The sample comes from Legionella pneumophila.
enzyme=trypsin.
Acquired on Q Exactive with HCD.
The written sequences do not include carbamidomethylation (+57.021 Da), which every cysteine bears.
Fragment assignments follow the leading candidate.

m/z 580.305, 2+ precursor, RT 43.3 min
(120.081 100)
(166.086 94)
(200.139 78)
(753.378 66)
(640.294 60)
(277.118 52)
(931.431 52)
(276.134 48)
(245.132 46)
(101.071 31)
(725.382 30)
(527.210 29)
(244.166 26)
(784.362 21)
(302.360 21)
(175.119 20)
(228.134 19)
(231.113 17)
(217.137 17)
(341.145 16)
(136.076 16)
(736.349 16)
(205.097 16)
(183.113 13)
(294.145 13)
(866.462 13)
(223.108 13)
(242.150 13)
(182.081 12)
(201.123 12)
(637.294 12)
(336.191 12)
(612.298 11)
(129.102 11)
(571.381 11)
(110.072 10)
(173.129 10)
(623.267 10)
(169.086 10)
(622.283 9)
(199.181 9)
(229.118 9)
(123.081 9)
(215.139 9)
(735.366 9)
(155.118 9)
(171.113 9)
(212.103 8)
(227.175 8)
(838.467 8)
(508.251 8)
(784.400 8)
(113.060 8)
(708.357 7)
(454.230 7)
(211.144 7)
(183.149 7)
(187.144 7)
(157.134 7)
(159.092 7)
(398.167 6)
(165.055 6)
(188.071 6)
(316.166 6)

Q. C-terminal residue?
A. Phenylalanine, written F.

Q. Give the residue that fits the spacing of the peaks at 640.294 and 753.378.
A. Here the gap is 113.084, a match for leucine or isoleucine (L/I) with its residue mass of 113.084.

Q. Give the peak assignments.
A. 166.09 is y1 +F, 294.15 is y2 +Q, 211.14 is b2 +LP, 454.23 is b4 +NE, 640.29 is b6 +GE, 753.38 is b7 +I, 866.46 is b8 +I, 276.13 is y2-H2O, 277.12 is y2-NH3, 622.28 is b6-H2O, 623.27 is b6-NH3, 735.37 is b7-H2O, 736.35 is b7-NH3, 183.15 is a2, 612.30 is a6, 725.38 is a7, 838.47 is a8, 341.15 is internal PNE, 398.17 is internal PNEG, 527.21 is internal PNEGE, 101.07 is immonium Q, 120.08 is immonium F

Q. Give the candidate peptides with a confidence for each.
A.
1. LPNEGEIIQF (0.99)

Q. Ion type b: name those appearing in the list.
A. b2, b4, b6, b7 and b8.

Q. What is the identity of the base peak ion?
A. It is immonium F at m/z 120.081: the immonium ion of phenylalanine.

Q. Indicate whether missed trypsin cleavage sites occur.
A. Missed sites: 0.

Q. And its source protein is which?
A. HlyC/CorC family transporter (JBK99_15300, A0AAN5Q2W8), residues 402 to 411; it is shared, with other genes numbering 4.